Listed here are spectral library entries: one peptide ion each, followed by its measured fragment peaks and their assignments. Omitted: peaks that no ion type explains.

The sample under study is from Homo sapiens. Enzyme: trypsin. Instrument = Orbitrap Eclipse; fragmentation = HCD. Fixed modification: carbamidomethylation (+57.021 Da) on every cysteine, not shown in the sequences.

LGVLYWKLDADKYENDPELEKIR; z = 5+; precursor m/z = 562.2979
442.763 -> 1000 <y7++>,
129.101 -> 409 <internal-GV-CO>,
884.518 -> 351 <y7+>,
809.405 -> 350 <y19+++ 13C>,
658.425 -> 344 <y5+>,
136.075 -> 303 <immonium Y>,
545.339 -> 286 <y4+>,
270.180 -> 246 <b3+>,
754.716 -> 214 <y18+++>,
692.691 -> 193 <y17+++>,
846.766 -> 189 <y20+++>,
974.484 -> 180 <y16++>,
809.073 -> 165 <y19+++>,
416.298 -> 158 <y3+>,
171.112 -> 154 <b2+>,
1038.534 -> 139 <y17++>,
703.353 -> 123 <y11++>,
159.091 -> 115 <immonium W>,
329.715 -> 112 <y5++>,
157.096 -> 108 <internal-GV>,
787.464 -> 108 <y6+>,
917.944 -> 107 <y15++>,
185.164 -> 102 <internal-VL-CO>,
612.812 -> 90 <y10-H2O++>,
175.118 -> 89 <y1+>,
322.155 -> 86 <internal-YW-CO>,
622.326 -> 86 <y10++ 13C>,
557.294 -> 83 <y9++>,
227.102 -> 82 <internal-PE>,
621.819 -> 79 <y10++>,
350.148 -> 78 <internal-YW>,
649.995 -> 78 <y16+++>,
612.303 -> 78 <y15+++>,
213.160 -> 74 <internal-VL>
Posterior probability: 99%